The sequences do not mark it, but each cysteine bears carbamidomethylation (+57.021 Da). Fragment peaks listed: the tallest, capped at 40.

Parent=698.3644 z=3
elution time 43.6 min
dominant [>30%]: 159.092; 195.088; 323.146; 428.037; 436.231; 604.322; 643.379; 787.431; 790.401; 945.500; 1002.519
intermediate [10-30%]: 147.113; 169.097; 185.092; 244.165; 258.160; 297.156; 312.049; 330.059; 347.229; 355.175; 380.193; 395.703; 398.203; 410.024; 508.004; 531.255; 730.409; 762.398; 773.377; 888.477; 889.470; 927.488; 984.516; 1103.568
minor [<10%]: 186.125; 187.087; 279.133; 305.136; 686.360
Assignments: 147.113 [y1 +K], 347.229 [y3 +TV], 643.379 [y6 +PAQ], 730.409 [y7 +S], 787.431 [y8 +G], 888.477 [y9 +T], 945.500 [y10 +G], 1002.519 [y11 +G], 1103.568 [y12 +T], 195.088 [b2 +GH], 323.146 [b3 +Q], 436.231 [b4 +L], 604.322 [b6 +PA], 790.401 [b7 +W], 395.703 [b7²⁺], 889.470 [b8 +V], 927.488 [y10-H2O], 984.516 [y11-H2O], 305.136 [b3-H2O], 773.377 [b7-NH3], 169.097 [int. PA], 185.092 [int. SP], 297.156 [int. PAQ], 355.175 [int. PAW], 398.203 [int. PAQT], 159.092 [immonium W]
Putative IDs: {"GHQLPAWVTTGGTGSPAQTVK": 0.99}
Modified residues: none
Molecular formula: C92H145N27O29
Error: +0.6 ppm
Intensity explained: 77%
Bond coverage: 15 of 20
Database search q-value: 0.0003
Neutral mass: 2092.071 Da

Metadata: Digestion was done with trypsin.